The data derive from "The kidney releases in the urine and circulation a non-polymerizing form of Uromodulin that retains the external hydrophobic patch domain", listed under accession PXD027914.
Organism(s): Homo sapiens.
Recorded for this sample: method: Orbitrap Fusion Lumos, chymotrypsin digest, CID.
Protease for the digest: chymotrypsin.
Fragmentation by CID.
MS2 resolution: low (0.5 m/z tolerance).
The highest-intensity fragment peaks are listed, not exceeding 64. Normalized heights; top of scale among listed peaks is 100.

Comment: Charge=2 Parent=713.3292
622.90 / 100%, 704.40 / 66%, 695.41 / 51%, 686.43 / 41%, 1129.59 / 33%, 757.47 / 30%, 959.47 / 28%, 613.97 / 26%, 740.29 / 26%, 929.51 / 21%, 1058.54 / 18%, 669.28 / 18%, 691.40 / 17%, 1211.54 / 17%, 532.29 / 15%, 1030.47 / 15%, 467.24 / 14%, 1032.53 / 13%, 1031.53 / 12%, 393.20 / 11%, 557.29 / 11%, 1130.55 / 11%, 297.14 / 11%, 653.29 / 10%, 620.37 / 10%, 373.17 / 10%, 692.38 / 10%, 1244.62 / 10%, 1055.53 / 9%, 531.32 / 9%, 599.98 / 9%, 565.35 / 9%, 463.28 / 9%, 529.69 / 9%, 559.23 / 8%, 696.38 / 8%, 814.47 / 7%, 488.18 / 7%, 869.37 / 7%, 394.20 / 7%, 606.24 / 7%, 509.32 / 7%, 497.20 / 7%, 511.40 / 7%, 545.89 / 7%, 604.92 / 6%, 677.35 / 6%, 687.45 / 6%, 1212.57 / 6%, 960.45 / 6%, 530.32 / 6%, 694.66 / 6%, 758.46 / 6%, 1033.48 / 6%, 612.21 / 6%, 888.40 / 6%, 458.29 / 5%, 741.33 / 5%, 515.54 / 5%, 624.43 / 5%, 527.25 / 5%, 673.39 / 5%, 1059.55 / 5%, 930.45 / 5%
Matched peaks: y2 = 297.14, b4 = 458.29, y4 = 497.20, b5 = 557.29, b11++ = 565.35, y11++ = 606.24, y5 = 612.21, b12++ = 622.90, y6 = 669.28, b6 = 686.43, b6 isotope = 687.45, precursor-H2O++ = 704.40, y7 = 740.29, y7 isotope = 741.33, b7 = 757.47, b7 isotope = 758.46, b8 = 814.47, y8 = 869.37, b9 = 929.51, b9 isotope = 930.45, b10 = 1058.54, b10 isotope = 1059.55, b11 = 1129.59, b11 isotope = 1130.55, y11 = 1211.54, y11 isotope = 1212.57, b12 = 1244.62
ID: TISRVEAGDEADY
Estimated probability: 99%
Could also be: none close
Monoisotopic mass: 1424.6420 Da
Intensity explained: 55%
Bond coverage: 10 of 12
Protein: Immunoglobulin lambda variable 3-21 (IGLV3-21, P80748)
Neutral mass: 1424.644 Da
Order not fixed by the main ion series: T1-I2, S3-R4